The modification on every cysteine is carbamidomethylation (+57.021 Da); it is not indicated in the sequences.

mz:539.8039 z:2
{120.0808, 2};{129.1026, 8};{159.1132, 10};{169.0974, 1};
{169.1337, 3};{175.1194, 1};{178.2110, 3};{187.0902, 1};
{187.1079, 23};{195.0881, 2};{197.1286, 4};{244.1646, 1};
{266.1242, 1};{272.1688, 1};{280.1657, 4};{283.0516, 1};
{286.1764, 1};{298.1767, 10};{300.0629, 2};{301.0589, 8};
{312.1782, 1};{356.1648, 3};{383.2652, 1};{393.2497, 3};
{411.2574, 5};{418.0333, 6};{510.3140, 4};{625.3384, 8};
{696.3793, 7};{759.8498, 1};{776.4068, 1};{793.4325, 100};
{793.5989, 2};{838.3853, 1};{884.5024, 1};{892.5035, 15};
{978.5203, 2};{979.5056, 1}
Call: SVVPADVVHR
Conf.: 99%
PTMs: none
Elemental formula: C47H79N15O14
Error: +0.1 ppm
Bond coverage: 7 of 9
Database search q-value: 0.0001
From protein: F-actin-capping protein subunit beta (LOC113499105, A0A7E5W3Q6)
Stretches of unproven order: S1-V2
Fragment assignments:
175.1194 → y1+
312.1782 → y2+
510.3140 → y4+
625.3384 → y5+
696.3793 → y6+
793.4325 → y7+
892.5035 → y8+
187.1079 → b2+
286.1764 → b3+
776.4068 → y7-NH3+
169.0974 → b2-H2O+
159.1132 → a2+
169.1337 → int(VP-CO)
197.1286 → int(VP)

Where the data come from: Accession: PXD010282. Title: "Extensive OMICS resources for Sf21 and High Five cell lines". Species in the dataset: Spodoptera frugiperda and Trichoplusia ni. Sample details: strain: High Five; material: cells; extract: tryptic peptides, high pH reversed-phase prefractionated; method: MaxQuant Andromeda peak list, HCD FTMS. Proteins were digested with trypsin. Fragment peaks have been charge-reduced to 1+ wherever their charge could be determined.